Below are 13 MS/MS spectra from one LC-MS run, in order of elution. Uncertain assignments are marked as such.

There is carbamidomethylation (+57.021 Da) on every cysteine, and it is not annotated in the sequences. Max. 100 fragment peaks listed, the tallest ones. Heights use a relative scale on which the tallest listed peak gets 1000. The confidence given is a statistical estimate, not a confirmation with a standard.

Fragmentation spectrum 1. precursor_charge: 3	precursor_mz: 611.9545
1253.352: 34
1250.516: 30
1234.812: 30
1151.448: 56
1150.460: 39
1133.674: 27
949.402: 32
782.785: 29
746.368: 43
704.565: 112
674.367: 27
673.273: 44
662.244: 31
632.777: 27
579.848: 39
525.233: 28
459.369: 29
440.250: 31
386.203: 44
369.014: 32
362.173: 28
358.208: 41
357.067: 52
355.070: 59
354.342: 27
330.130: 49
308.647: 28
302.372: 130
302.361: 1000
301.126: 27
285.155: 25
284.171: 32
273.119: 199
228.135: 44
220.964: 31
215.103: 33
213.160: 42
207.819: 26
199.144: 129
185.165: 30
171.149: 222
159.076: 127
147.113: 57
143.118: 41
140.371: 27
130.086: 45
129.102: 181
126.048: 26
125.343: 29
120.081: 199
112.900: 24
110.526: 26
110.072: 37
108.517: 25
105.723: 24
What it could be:
* TGNLVVVSDFQ(+0.98)CDNHK (probable)
Molecular formula: C77H120N22O28S
Theoretical neutral mass: 1832.8363 Da
Error: +2.9 ppm
Source protein: Large ribosomal subunit protein uL4 (rplD, Q5ZYP2)
Taxon: Legionella pneumophila
Residues the ladder does not order: T1-G2, S8-Q11, C12-N14
What each peak is: imm. H at 110.072 | imm. F at 120.081 | y1-H2O at 129.102 | y1-NH3 at 130.086 | y1 at 147.113 | b2 at 159.076 | b3 at 273.119 | y2 at 284.171 | internal GNL at 285.155 | a4 at 358.208 | b4 at 386.203 | y5 at 673.273 | y9 at 1151.448 | y10 at 1250.516

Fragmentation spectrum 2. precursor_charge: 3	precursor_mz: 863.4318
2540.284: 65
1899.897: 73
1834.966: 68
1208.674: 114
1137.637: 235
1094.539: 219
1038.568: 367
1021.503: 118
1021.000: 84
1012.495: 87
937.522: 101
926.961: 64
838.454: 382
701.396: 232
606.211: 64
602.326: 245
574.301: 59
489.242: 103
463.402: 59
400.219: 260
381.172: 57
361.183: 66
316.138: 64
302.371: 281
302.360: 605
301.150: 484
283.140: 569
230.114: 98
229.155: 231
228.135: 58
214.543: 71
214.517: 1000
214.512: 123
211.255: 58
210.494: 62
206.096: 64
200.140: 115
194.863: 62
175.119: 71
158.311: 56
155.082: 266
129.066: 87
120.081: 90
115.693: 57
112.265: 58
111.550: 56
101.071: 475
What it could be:
* ATQVFSTADDNQTAVTVHVLQGER via the M+1 peak (confident)
Molecular formula: C109H175N33O40
Theoretical neutral mass: 2586.2674 Da
Residues the ladder does not order: A1-Q3, S6-T7, A8-T13, G22-E23
What each peak is: imm. Q at 101.071 | imm. F at 120.081 | b2-H2O at 155.082 | y1 at 175.119 | internal QV-CO at 200.140 | internal QV at 228.135 | internal TQ at 230.114 | b3-H2O at 283.140 | b3 at 301.150 | y3 at 361.183 | b4 at 400.219 | y4 at 489.242 | y5 at 602.326 | y6 at 701.396 | y7 at 838.454 | y17^2+ at 926.961 | y8 at 937.522 | y19-NH3^2+ at 1012.495 | y19^2+ at 1021.000 | y19^2+ isotope at 1021.503 | y9 at 1038.568 | y20^2+ at 1094.539 | y10 at 1137.637 | y11 at 1208.674

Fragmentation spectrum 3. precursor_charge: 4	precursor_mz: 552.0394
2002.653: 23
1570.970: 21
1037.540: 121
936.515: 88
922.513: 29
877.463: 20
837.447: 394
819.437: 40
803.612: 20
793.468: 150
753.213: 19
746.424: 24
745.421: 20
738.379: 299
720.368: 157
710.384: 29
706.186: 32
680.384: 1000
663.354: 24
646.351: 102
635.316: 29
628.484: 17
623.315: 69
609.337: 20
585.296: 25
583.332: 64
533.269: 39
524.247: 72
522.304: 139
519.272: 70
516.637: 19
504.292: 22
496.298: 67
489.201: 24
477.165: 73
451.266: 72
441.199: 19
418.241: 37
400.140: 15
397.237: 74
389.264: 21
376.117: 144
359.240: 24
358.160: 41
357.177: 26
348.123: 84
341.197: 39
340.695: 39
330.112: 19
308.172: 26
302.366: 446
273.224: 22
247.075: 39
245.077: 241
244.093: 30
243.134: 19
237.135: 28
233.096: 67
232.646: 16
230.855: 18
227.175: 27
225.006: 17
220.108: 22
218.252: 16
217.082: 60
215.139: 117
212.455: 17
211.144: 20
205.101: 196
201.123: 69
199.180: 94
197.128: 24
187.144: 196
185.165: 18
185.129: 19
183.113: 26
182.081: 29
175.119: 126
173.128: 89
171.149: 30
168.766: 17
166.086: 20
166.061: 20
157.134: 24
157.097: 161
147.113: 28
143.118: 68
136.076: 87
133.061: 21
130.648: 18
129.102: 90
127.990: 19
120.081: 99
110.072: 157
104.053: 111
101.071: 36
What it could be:
* TIVHASEVVTMDELPSHALR (confident)
Molecular formula: C95H157N27O31S
Theoretical neutral mass: 2204.1260 Da
Error: +1.2 ppm
Source protein: Phosphate acyltransferase (plsX, Q5ZVP8)
Taxon: Legionella pneumophila
Residues the ladder does not order: T1-I2, V3-H4, T10-M11, A18-L19
What each peak is: imm. M at 104.053 | imm. H at 110.072 | internal AL-CO at 157.134 | internal VT-CO at 173.128 | y1 at 175.119 | internal VT-H2O at 183.113 | internal AL at 185.129 | a2 at 187.144 | b2-H2O at 197.128 | internal VT at 201.123 | internal TM-CO at 205.101 | internal LP at 211.144 | b2 at 215.139 | internal SE at 217.082 | internal TM at 233.096 | internal VH at 237.135 | internal EL at 243.134 | internal DE at 245.077 | internal MD at 247.075 | y8^3+ at 308.172 | internal TMD-H2O at 330.112 | y6^2+ at 340.695 | internal TMD at 348.123 | internal DEL at 358.160 | y3 at 359.240 | internal MDE at 376.117 | y7^2+ at 397.237 | b4 at 451.266 | internal TMDE at 477.165 | internal MDEL at 489.201 | y4 at 496.298 | b5-H2O at 504.292 | y9^2+ at 519.272 | b5 at 522.304 | y5 at 583.332 | b6 at 609.337 | y11^2+ at 635.316 | y6-NH3 at 663.354 | y6 at 680.384 | a7 at 710.384 | b7-H2O at 720.368 | b7 at 738.379 | y7 at 793.468 | b8-H2O at 819.437 | b8 at 837.447 | y8 at 922.513 | b9 at 936.515 | y9 at 1037.540

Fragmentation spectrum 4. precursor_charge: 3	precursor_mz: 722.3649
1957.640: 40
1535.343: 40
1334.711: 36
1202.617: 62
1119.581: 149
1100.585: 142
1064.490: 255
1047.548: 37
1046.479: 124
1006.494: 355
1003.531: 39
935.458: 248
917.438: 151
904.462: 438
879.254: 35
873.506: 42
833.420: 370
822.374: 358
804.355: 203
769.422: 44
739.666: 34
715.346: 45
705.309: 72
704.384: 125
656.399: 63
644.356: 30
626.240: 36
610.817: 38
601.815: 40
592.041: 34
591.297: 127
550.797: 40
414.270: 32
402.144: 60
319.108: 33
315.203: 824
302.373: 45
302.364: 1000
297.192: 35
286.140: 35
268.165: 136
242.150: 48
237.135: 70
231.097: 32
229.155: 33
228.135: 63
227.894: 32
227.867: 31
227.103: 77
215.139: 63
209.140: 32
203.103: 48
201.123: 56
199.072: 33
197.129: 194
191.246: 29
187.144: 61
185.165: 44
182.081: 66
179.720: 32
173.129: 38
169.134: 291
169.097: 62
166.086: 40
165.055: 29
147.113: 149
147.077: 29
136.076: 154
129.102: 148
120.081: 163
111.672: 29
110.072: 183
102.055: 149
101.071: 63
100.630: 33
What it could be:
* ETEEHPVIEPVAELDETVK via the M+1 peak (confident)
Molecular formula: C94H150N22O36
Theoretical neutral mass: 2163.0583 Da
Source protein: Translation initiation factor IF-2 (infB, Q5ZRV4)
Taxon: Legionella pneumophila
Residues the ladder does not order: E1-T2, E3-H5, P6-E9, D15-V18
What each peak is: a1 at 102.055 | imm. H at 110.072 | y1-H2O at 129.102 | y1 at 147.113 | a2 at 203.103 | y2-NH3 at 229.155 | b2 at 231.097 | internal PVA at 268.165 | y10^2+ at 550.797 | y5 at 591.297 | b5 at 626.240 | y6 at 704.384 | b7-H2O at 804.355 | y7 at 833.420 | y8 at 904.462 | b8-H2O at 917.438 | y9 at 1003.531 | b9-H2O at 1046.479 | b9 at 1064.490 | y10 at 1100.585

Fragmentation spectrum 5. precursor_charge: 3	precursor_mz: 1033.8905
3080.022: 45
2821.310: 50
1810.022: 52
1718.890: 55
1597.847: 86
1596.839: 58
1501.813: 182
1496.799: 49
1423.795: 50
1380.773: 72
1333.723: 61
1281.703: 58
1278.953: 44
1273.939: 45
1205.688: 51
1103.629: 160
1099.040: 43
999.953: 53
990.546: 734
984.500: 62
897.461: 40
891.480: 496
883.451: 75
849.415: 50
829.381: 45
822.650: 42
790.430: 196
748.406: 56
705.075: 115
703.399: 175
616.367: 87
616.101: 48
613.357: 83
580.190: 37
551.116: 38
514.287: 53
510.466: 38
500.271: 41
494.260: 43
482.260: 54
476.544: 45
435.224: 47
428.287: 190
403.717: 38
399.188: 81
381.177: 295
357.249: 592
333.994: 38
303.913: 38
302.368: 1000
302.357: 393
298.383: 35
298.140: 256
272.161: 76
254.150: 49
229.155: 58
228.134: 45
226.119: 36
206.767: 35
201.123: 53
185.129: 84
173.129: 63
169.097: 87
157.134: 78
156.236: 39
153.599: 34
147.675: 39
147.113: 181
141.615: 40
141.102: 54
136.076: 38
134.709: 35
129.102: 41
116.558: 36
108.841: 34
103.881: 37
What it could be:
* AISIEVGSKPVEAVDTPAETIVTSSSTAPLK via the M+2 peak (confident)
Molecular formula: C135H229N33O49
Theoretical neutral mass: 3096.6442 Da
Source protein: Chromosomal replication initiator protein DnaA (dnaA, Q5ZZK8)
Taxon: Legionella pneumophila
Residues the ladder does not order: A1-I2, I4-E5, G7-A13, P17-A18, E19-T20, S26-T27, P29-L30
What each peak is: y1-H2O at 129.102 | internal PA-CO at 141.102 | y1 at 147.113 | a2 at 157.134 | internal PA at 169.097 | internal IS-CO at 173.129 | b2 at 185.129 | internal IS at 201.123 | b3-H2O at 254.150 | b3 at 272.161 | internal PAE at 298.140 | y3 at 357.249 | internal TPAE at 399.188 | y4 at 428.287 | b5 at 514.287 | b6 at 613.357 | y6 at 616.367 | y7 at 703.399 | b15^2+ at 748.406 | y8 at 790.430 | y9 at 891.480 | y10 at 990.546 | y11 at 1103.629 | b13 at 1281.703 | y13 at 1333.723 | b14 at 1380.773 | y15 at 1501.813 | b16 at 1596.839 | b16 isotope at 1597.847

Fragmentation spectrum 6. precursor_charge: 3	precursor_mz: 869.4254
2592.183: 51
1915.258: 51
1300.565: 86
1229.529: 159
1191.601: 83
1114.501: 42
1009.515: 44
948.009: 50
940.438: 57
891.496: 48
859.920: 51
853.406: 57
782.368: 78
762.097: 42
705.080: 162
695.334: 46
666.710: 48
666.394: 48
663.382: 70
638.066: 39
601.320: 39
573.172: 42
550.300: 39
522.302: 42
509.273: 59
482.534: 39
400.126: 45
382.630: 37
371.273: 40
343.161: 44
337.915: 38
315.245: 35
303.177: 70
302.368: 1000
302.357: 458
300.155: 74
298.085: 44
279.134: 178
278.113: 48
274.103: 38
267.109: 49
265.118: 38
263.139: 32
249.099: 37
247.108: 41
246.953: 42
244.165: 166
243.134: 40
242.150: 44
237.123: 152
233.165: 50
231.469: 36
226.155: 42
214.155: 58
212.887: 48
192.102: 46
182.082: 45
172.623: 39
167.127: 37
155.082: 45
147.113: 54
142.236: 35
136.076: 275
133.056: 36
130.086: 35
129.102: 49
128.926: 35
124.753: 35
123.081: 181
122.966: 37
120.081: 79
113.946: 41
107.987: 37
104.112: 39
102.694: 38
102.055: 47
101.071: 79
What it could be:
* EHIGLIDINGEIADSSSASADNFTK via the M+2 peak (confident)
Molecular formula: C110H174N30O43
Theoretical neutral mass: 2603.2351 Da
Residues the ladder does not order: E1-H2, I3-L5, D7-I8, N9-E11, A20-D21, N22-T24
What each peak is: a1 at 102.055 | imm. F at 120.081 | y1-H2O at 129.102 | y1-NH3 at 130.086 | y1 at 147.113 | b2-H2O at 249.099 | b2 at 267.109 | y4 at 509.273 | a5 at 522.302 | b5 at 550.300 | b6 at 663.382 | y6 at 695.334 | y7 at 782.368 | y8 at 853.406 | b8 at 891.496 | y9 at 940.438 | y11 at 1114.501 | b11 at 1191.601 | y12 at 1229.529 | y13 at 1300.565

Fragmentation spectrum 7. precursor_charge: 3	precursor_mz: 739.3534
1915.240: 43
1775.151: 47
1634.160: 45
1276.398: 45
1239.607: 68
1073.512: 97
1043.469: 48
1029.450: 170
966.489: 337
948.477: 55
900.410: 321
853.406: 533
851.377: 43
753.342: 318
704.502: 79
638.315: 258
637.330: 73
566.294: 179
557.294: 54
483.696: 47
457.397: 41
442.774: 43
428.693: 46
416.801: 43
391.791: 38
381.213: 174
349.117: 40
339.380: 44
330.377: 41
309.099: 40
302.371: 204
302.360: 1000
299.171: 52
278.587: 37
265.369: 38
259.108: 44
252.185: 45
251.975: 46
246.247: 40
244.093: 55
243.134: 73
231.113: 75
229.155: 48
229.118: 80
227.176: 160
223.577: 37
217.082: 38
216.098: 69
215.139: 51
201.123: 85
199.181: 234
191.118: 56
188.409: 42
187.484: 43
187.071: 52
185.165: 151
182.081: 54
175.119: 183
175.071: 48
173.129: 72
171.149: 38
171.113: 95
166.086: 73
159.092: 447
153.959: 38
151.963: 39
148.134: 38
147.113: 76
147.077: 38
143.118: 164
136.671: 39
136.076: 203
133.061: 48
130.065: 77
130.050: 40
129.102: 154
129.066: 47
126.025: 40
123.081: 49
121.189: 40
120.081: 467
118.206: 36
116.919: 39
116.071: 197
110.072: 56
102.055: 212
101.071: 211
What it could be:
* GLQSELNSM(+15.99)SWIDTAYVER via the M+1 peak (probable)
Molecular formula: C95H147N25O34S
Theoretical neutral mass: 2214.0263 Da
Source protein: Cell division protein FtsQ (ftsQ, A0A2S6EV54)
Taxon: Legionella pneumophila
Residues the ladder does not order: G1-L2, S4-M9, S10-W11, D13-T14, Y16-E18
What each peak is: imm. Q at 101.071 | imm. E at 102.055 | imm. Y at 136.076 | a2 at 143.118 | imm. W at 159.092 | b2 at 171.113 | y1 at 175.119 | b3 at 299.171 | internal NSM(+15.99) at 349.117 | y4 at 566.294 | y5 at 637.330 | y7 at 853.406 | y8-H2O at 948.477 | y8 at 966.489 | y10 at 1239.607

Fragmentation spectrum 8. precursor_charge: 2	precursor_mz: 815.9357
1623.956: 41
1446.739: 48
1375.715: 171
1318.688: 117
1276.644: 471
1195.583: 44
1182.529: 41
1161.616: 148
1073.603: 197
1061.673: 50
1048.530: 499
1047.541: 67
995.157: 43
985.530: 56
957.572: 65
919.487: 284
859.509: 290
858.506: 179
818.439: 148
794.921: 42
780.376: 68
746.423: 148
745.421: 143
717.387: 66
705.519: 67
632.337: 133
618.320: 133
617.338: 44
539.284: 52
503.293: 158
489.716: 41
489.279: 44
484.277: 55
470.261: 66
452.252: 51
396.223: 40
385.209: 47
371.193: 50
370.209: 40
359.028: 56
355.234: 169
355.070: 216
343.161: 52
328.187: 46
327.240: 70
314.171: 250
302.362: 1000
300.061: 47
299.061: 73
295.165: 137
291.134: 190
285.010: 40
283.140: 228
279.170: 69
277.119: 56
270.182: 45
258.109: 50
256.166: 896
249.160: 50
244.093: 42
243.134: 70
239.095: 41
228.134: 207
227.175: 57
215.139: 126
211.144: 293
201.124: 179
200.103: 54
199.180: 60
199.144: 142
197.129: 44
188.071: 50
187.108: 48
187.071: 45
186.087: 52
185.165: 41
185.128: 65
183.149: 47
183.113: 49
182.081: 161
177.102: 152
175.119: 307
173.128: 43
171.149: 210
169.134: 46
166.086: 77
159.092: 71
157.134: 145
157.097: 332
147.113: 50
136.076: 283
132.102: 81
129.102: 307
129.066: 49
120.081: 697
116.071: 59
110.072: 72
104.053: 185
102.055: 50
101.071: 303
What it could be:
* GVVVDIETTVN(+0.98)SIQR (probable)
Molecular formula: C69H119N19O26
Theoretical neutral mass: 1629.8574 Da
Error: -0.3 ppm
Source protein: Cell division protein FtsA (ftsA, A0AAN5P865)
Taxon: Legionella pneumophila
Residues the ladder does not order: G1-V2, S12-Q14
What each peak is: imm. Q at 101.071 | imm. E at 102.055 | a2 at 129.102 | b2 at 157.097 | y1 at 175.119 | b3 at 256.166 | internal VVD at 314.171 | a4 at 327.240 | internal VDI at 328.187 | b4 at 355.234 | b5-H2O at 452.252 | b5 at 470.261 | y4 at 503.293 | y5 at 618.320 | y6 at 717.387 | y7 at 818.439 | y8 at 919.487 | y9 at 1048.530 | y10 at 1161.616 | y11 at 1276.644 | y12 at 1375.715

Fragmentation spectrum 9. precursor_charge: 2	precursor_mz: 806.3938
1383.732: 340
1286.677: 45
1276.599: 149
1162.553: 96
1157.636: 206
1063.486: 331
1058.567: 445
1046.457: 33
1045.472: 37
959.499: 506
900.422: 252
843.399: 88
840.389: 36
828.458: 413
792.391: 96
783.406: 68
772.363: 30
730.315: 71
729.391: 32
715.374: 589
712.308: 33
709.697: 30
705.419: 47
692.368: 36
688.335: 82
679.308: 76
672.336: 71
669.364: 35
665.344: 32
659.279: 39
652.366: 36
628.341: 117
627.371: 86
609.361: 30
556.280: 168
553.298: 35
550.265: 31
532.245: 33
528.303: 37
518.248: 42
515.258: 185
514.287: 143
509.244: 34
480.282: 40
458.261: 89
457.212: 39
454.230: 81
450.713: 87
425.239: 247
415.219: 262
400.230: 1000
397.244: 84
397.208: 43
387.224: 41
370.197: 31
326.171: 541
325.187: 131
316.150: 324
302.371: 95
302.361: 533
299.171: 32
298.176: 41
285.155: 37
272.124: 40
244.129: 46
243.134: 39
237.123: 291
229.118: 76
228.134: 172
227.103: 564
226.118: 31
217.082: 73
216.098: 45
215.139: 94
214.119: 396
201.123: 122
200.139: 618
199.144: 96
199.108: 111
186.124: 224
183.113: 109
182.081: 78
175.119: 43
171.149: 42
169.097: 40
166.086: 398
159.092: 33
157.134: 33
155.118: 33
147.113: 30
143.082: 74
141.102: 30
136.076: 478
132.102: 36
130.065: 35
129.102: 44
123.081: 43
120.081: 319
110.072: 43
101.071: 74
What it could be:
* IPADFQGNGYVNVAF (confident)
Molecular formula: C75H106N18O22
Theoretical neutral mass: 1610.7729 Da
Error: +0.1 ppm
Residues the ladder does not order: I1-D4, F5-Q6, G7-N8
What each peak is: imm. Q at 101.071 | imm. F at 120.081 | imm. Y at 136.076 | y1 at 166.086 | y2 at 237.123 | b4 at 397.208 | b6 at 672.336 | b8 at 843.399 | b9 at 900.422 | b10-H2O at 1045.472 | b10-NH3 at 1046.457 | b10 at 1063.486 | b11 at 1162.553 | b12 at 1276.599

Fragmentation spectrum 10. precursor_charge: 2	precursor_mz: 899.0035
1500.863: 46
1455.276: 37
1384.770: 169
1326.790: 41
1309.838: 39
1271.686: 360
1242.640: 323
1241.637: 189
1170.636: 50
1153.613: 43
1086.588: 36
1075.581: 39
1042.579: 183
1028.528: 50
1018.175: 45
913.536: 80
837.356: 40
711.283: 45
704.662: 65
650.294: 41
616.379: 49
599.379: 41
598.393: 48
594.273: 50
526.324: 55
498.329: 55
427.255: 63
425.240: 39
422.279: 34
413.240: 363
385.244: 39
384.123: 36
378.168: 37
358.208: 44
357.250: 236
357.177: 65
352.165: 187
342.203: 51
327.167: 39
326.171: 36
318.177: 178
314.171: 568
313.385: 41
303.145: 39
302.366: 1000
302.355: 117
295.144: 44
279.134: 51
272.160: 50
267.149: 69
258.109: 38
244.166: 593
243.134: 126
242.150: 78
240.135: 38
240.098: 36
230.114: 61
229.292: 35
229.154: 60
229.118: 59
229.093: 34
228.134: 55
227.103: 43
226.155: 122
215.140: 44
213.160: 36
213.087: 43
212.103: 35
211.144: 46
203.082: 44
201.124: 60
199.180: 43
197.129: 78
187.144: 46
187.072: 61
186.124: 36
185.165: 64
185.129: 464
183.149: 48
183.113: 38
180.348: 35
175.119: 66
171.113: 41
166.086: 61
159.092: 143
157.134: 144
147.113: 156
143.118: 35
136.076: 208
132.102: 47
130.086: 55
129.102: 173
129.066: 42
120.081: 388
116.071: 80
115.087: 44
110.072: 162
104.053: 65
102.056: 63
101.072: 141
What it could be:
* ALEVLTQQ(+0.98)TVDQILPK (confident)
Molecular formula: C80H137N19O27
Theoretical neutral mass: 1795.9931 Da
Error: -0.4 ppm
Residues the ladder does not order: A1-L2, T9-D11, Q12-I13
What each peak is: imm. Q at 101.072 | imm. E at 102.056 | y1-H2O at 129.102 | y1-NH3 at 130.086 | y1 at 147.113 | a2 at 157.134 | b2 at 185.129 | y2-H2O at 226.155 | y2 at 244.166 | b3 at 314.171 | internal LEV at 342.203 | internal DQI at 357.177 | y3 at 357.250 | a4 at 385.244 | b4 at 413.240 | a5 at 498.329 | b5 at 526.324 | y5 at 598.393 | y8 at 913.536 | y9 at 1042.579 | y10-NH3 at 1153.613 | y10 at 1170.636 | y11 at 1271.686 | y12 at 1384.770

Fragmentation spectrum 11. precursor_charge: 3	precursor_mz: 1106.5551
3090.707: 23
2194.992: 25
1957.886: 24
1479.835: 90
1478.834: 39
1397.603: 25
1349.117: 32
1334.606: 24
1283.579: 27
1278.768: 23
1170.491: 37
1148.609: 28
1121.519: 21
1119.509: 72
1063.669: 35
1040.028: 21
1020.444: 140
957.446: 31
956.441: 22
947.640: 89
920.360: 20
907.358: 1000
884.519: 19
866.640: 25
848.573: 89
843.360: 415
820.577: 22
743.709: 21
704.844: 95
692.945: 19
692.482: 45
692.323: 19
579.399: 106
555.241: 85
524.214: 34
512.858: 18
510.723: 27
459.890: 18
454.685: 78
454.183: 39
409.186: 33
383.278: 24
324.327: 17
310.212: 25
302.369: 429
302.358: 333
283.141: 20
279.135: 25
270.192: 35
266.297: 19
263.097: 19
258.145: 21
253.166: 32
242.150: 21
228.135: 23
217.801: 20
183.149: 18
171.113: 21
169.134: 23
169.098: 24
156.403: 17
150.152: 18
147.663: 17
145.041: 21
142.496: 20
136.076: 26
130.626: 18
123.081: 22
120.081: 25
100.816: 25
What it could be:
* LRIPVIGVVDTNNSPDNIDYVIPGNDDSM(+15.99)R via the M+3 peak (probable)
Molecular formula: C141H228N40O50S
Theoretical neutral mass: 3313.6249 Da
Source protein: Small ribosomal subunit protein uS2 (rpsB, Q5ZUS8)
Taxon: Legionella pneumophila
Residues the ladder does not order: L1-R2, P4-V5, D10-S14, P15-I18, D19-Y20, P23-D26, S28-R30
What each peak is: imm. Y at 136.076 | internal IG at 171.113 | internal NI at 228.135 | b2-NH3 at 253.166 | b2 at 270.192 | internal IPV at 310.212 | b3 at 383.278 | y3 at 409.186 | y8^2+ at 454.183 | y8^2+ isotope at 454.685 | y9^2+ at 510.723 | y4 at 524.214 | internal PDNID at 555.241 | b5 at 579.399 | b6 at 692.482 | a8 at 820.577 | y8-CH4SO at 843.360 | b8 at 848.573 | y8 at 907.358 | b9 at 947.640 | y9-CH4SO at 956.441 | y9-CH4SO isotope at 957.446 | y9 at 1020.444 | y10 at 1119.509 | y23^2+ at 1283.579 | y12 at 1397.603 | b14 at 1478.834 | b14 isotope at 1479.835

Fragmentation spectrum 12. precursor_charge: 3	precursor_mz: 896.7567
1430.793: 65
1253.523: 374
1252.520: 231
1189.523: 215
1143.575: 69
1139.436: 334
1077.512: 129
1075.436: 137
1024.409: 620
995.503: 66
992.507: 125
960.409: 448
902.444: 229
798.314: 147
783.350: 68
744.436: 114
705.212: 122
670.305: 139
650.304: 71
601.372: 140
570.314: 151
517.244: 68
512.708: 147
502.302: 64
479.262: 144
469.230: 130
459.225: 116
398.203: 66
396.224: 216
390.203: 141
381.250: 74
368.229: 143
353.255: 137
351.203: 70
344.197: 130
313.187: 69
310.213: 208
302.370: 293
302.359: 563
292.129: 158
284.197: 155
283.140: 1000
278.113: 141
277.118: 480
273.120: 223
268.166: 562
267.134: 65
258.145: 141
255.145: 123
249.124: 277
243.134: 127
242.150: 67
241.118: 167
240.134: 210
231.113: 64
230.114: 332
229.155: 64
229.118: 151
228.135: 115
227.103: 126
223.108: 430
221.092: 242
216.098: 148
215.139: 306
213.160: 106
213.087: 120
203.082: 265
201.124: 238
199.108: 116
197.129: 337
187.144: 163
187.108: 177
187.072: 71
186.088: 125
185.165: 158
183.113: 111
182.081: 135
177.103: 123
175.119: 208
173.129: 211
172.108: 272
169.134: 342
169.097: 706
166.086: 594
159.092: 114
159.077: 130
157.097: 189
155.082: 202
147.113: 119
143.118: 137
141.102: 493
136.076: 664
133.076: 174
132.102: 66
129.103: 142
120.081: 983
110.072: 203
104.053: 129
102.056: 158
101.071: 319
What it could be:
* EFISDDATVVVGTVIDPEM(+15.99)TDEMR via the M+3 peak (possible)
* EFISDDATVVVGTVIDPEMTDEM(+15.99)R via the M+3 peak (possible)
Too few site-determining ions to place the modification firmly.
Source protein: Cell division protein FtsZ (ftsZ, A0A2S6EV62)
Taxon: Legionella pneumophila
What each peak is for the leading candidate: a1 at 102.056 | imm. M at 104.053 | imm. F at 120.081 | y1 at 175.119 | a2 at 249.124 | b2 at 277.118 | b3 at 390.203 | b4-H2O at 459.225 | y8^2+ at 512.708 | y6 at 798.314 | y8-CH4SO at 960.409 | y8 at 1024.409 | y9-CH4SO at 1075.436 | b10 at 1077.512 | y9 at 1139.436 | y10 at 1252.520 | y10 isotope at 1253.523

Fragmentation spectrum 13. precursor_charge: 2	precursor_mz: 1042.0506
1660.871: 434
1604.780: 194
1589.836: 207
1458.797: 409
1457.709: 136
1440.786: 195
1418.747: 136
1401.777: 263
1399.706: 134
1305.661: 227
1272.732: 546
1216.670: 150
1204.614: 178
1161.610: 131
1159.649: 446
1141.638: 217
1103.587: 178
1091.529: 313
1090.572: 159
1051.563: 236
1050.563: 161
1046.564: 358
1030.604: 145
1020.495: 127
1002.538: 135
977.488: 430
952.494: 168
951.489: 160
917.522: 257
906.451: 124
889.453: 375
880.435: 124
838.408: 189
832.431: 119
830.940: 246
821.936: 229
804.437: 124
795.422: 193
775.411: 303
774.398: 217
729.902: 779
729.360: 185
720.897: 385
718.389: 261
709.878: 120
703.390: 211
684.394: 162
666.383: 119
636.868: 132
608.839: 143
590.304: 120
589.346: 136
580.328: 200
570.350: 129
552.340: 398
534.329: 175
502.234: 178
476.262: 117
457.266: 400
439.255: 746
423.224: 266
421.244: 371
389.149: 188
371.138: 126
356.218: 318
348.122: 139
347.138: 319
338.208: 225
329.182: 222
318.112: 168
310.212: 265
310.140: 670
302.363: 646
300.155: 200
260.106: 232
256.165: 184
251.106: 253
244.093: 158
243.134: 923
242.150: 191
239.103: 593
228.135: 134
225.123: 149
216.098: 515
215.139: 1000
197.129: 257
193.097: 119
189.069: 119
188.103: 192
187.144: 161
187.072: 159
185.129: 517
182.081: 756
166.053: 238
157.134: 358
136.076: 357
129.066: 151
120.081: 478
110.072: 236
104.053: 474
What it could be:
* EILTLNPHQLIEGMAIAGY (confident)
Molecular formula: C94H151N23O28S
Theoretical neutral mass: 2082.0820 Da
Error: +2.2 ppm
Residues the ladder does not order: E1-I2, P7-Q9
What each peak is: imm. M at 104.053 | imm. H at 110.072 | internal AG at 129.066 | imm. Y at 136.076 | internal AI-CO at 157.134 | y1 at 182.081 | internal AI at 185.129 | internal EG at 187.072 | internal GM at 189.069 | a2 at 215.139 | b2-H2O at 225.123 | internal LN at 228.135 | y2 at 239.103 | internal QL at 242.150 | b2 at 243.134 | internal AIA at 256.165 | internal GMA at 260.106 | internal IEG at 300.155 | y3 at 310.140 | internal EGM at 318.112 | internal TLN at 329.182 | b3-H2O at 338.208 | b3 at 356.218 | internal EGMA at 389.149 | y4 at 423.224 | b4-H2O at 439.255 | b4 at 457.266 | internal PHQL at 476.262 | b5-H2O at 552.340 | b5 at 570.350 | b10^2+ at 580.328 | internal PHQLI at 589.346 | b11^2+ at 636.868 | b6-H2O at 666.383 | b6 at 684.394 | internal PHQLIE at 718.389 | b13-H2O^2+ at 720.897 | b13^2+ at 729.902 | b14^2+ at 795.422 | b15-H2O^2+ at 821.936 | b15^2+ at 830.940 | b9 at 1046.564 | b10-H2O at 1141.638 | b10 at 1159.649 | b11 at 1272.732 | y13 at 1399.706 | b12 at 1401.777 | b13-H2O at 1440.786 | b13 at 1458.797 | b14 at 1589.836 | b15 at 1660.871

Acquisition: The sample derives from Legionella pneumophila. Protease: trypsin. The measurements used Q Exactive as the mass spectrometer and HCD for fragmentation.